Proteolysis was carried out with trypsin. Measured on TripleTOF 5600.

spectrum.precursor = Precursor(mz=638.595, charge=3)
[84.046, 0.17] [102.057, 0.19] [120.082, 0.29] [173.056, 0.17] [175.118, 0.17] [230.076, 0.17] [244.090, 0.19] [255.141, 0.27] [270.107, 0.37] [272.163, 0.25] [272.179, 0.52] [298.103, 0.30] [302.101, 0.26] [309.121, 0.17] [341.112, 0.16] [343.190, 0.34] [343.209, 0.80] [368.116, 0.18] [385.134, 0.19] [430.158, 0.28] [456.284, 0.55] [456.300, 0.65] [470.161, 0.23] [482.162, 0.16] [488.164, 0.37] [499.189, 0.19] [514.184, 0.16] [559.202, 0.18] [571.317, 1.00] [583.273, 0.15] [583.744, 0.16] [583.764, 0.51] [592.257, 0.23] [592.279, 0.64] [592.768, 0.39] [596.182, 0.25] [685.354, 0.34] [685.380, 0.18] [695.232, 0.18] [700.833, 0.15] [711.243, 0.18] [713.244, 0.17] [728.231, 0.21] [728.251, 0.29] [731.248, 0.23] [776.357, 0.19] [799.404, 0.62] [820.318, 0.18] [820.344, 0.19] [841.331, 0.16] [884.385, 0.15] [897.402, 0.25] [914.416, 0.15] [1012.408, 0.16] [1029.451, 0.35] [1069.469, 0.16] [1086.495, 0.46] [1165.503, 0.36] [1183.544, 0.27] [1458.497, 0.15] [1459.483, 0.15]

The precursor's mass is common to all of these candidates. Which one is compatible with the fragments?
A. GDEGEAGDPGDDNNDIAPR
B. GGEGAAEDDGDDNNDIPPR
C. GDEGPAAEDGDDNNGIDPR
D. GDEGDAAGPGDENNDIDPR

A, which is GDEGEAGDPGDDNNDIAPR. The counts of b and y ions that match are 18 for A, 2 for B, 3 for C and 3 for D.

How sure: high, 99%
Identified fragments:
  175.118 y1
  343.209 y3
  456.300 y4
  571.317 y5
  685.354 y6
  343.190 y6^2+
  799.404 y7
  914.416 y8
  1029.451 y9
  1086.495 y10
  1183.544 y11
  592.279 y11^2+
  173.056 b2
  302.101 b3
  488.164 b5
  559.202 b6
  731.248 b8
  1458.497 b15
  255.141 y2-NH3
  897.402 y8-NH3
  1069.469 y10-NH3
  1165.503 y11-H2O
  583.273 y11-H2O^2+
  583.764 y11-NH3^2+
  341.112 b4-H2O
  713.244 b8-H2O
  230.076 int(DN)
  270.107 int(GDP)
  385.134 int(DPGD)
  84.046 imm(E-H2O)
  102.057 imm(E)